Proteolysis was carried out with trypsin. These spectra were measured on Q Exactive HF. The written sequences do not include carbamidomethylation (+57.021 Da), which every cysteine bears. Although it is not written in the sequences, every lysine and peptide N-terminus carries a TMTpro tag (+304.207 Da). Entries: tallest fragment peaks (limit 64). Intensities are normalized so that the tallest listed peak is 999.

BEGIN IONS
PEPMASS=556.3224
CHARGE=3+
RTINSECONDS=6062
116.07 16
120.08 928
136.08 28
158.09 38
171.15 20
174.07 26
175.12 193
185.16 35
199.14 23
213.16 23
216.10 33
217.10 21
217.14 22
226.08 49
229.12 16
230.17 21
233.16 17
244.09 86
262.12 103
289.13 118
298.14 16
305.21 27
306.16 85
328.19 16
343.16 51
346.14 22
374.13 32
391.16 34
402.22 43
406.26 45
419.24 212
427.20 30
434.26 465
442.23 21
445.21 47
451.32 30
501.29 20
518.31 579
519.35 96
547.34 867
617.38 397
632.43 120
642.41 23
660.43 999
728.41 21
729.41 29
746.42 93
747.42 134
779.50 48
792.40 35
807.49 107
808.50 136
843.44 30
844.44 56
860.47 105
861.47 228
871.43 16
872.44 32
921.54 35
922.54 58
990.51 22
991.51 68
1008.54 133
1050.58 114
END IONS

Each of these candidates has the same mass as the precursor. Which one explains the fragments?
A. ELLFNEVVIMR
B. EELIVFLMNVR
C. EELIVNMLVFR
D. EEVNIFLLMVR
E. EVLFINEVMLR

A, namely ELLFNEVVIMR. For the b and y ions, the match counts are 13 for A, 2 for B, 2 for C, 3 for D and 4 for E.

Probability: 99%
Annotation: imm F (120.08), y1-NH3 (158.09), internal-VV-CO (171.15), y1 (175.12), internal-VI-CO (185.16), internal-VV (199.14), internal-VI (213.16), internal-NE-CO (216.10), internal-NE-H2O (226.08), internal-EV (229.12), internal-NE (244.09), internal-FN (262.12), y2-NH3 (289.13), intact tag (305.21), y2 (306.16), internal-EVV (328.19), internal-NEV (343.16), internal-FNE (391.16), y3-NH3 (402.22), a1 (406.26), y3 (419.24), b1 (434.26), internal-NEVV (442.23), y4-NH3 (501.29), y4 (518.31), a2 (519.35), b2 (547.34), y5 (617.38), a3 (632.43), b3-H2O (642.41), b3 (660.43), y6-H2O (728.41), y6 (746.42), a4 (779.50), b4 (807.49), y7-NH3 (843.44), y7 (860.47), b5 (921.54), y8-NH3 (990.51), b6 (1050.58)